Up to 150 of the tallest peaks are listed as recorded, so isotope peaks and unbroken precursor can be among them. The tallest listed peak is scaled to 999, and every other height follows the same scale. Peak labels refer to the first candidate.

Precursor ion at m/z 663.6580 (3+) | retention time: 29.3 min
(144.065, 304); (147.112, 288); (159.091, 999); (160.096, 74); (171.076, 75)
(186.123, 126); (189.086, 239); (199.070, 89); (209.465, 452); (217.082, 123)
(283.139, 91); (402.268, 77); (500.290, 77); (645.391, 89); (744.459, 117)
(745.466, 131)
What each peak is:
* 147.112 = y1 +K
* 402.268 = y4 +GVV
* 645.391 = y6 +DK
* 744.459 = y7 +V
* 217.082 = b2 +DT
* 199.070 = b2-H2O
* 189.086 = a2
* 186.123 = internal-GK
* 159.091 = Imm-W
* 160.096 = Imm-W+i
Candidate peptides: {"DTDGKYYDTWVDKGVVK": "probable, 90%"}
PTMs: none
Chemical formula: C90H133N21O30
Calculated monoisotopic mass: 1987.9527 Da
Precursor mass error: -0.3 ppm
Backbone bonds with an ion: 5 of 16
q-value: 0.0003
Protein: Venom Protein (A0A646QC78)
Protein positions: 101-117
Residues the ladder does not order: D1-T2, D3-W10, D12-K13, G14-V16

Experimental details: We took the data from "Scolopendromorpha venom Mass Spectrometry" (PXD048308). Whole venoms from individual scolopendromorph centipedes were digested with trypsin and analysed by LC-MS/MS to characterise venom protein composition. Each individual venom sample was injected in technical triplicate, with spiked E. coli protein standards for label-free quantification. Enzyme: trypsin. Acquisition was done on Q Exactive HF.